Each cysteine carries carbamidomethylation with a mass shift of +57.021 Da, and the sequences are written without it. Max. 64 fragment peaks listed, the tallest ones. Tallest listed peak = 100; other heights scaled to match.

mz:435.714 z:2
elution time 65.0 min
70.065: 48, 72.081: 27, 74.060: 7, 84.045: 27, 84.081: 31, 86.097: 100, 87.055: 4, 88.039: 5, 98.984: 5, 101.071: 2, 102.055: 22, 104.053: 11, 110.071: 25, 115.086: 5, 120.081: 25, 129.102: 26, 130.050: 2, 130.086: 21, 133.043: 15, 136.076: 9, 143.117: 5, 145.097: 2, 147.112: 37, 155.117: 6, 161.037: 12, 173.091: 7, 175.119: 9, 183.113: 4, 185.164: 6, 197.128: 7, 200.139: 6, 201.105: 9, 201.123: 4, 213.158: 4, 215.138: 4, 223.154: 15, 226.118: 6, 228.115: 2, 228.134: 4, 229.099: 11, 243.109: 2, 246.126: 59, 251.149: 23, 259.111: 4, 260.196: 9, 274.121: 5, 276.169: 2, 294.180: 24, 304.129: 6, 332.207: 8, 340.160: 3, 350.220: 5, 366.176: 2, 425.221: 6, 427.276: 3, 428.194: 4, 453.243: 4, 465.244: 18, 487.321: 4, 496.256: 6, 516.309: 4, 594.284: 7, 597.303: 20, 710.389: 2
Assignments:
- imm. T, 74.060
- imm. K-NH3, 84.081
- imm. L/I, 86.097
- imm. M, 104.053
- imm. F, 120.081
- y1-H2O, 129.102
- y1-NH3, 130.086
- a1, 133.043
- int. TA-CO, 145.097
- y1, 147.112
- int. TA, 173.091
- int. IT-H2O, 197.128
- int. IT, 215.138
- a2, 246.126
- b2, 274.121
- y2-H2O, 276.169
- y2, 294.180
- int. TAM, 304.129
- y3, 425.221
- b4-H2O, 428.194
- y4, 496.256
- y5, 597.303
- y6, 710.389
Putative IDs:
- CITAMFK (99%)
Mods: only the fixed ones
Elemental formula: C38H63N9O10S2
Bond coverage: 6 of 6
Species: Mytilus edulis
Residues whose order the peaks leave open: none
Apparently also in the isolation window: HLVDEPQNLIK, charge 3, m/z 435.91; its peaks: b2 251.149, y2 260.196, b3 350.220, b4 465.244, y4 487.321, b5 594.284

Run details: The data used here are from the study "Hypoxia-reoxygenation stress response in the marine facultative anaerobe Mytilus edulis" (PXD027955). The sample originates from Mytilus edulis. Sample details: material: digestive gland mitochondria; extract: phosphoprotein enrichment; treatment: normoxic control. Proteolytic enzyme: trypsin. The experiment used Q Exactive as its mass spectrometer.